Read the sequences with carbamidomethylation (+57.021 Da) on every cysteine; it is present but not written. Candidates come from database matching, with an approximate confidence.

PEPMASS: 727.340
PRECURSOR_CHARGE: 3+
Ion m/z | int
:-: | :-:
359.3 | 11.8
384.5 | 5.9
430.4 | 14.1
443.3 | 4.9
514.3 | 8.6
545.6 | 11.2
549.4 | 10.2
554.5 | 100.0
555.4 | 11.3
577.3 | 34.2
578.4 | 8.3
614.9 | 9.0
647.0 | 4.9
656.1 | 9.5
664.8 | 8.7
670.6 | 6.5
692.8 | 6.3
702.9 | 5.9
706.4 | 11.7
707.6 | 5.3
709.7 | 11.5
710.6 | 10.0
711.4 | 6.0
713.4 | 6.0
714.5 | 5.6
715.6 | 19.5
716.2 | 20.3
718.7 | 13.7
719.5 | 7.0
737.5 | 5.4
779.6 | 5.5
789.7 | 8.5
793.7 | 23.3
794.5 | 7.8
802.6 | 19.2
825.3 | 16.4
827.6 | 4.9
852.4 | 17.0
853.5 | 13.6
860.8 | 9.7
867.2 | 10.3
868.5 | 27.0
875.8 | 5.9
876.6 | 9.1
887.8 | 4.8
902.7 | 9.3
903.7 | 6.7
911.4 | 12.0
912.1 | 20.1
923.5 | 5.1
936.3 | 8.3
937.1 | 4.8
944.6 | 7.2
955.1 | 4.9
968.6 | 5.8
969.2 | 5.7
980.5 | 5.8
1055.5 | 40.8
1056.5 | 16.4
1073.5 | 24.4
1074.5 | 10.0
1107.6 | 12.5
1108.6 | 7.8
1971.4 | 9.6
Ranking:
* EDDTAAYHGLPSAQFFASPR	0.99
Mods: none | Molecular formula: C97H138N26O32 | Monoisotopic mass: 2178.9970 Da | Share of listed intensity explained: 60% | Cleavages seen: 11 of 19 | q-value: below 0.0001 | Order not fixed by the main ion series: E1-D2, D3-T4, Y7-L10, P11-S12, Q14-F15, P19-R20
Assigned peaks: 359.3 (y3) | 430.4 (y4) | 443.3 (b4-H2O) | 514.3 (b5-H2O) | 554.5 (y10^2) | 577.3 (y5) | 578.4 (y5 isotope) | 656.1 (b13-H2O^2) | 664.8 (b13^2) | 706.4 (y6-H2O) | 707.6 (y6-H2O isotope) | 789.7 (y14^2) | 793.7 (b15-H2O^2) | 802.6 (b15^2) | 825.3 (y15^2) | 852.4 (y7) | 860.8 (y16^2) | 867.2 (b16-H2O^2) | 875.8 (b16^2) | 902.7 (b17-H2O^2 or y17-NH3^2) | 911.4 (y17^2 or b17^2) | 923.5 (y8) | 955.1 (b18^2) | 968.6 (y18^2) | 1055.5 (b10-H2O) | 1056.5 (b10-H2O isotope) | 1073.5 (b10) | 1074.5 (b10 isotope) | 1107.6 (y10) | 1108.6 (y10 isotope)

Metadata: The sample comes from Magallana gigas. Digestion enzyme: trypsin. Low-resolution MS/MS; allow 0.5 m/z on fragment masses.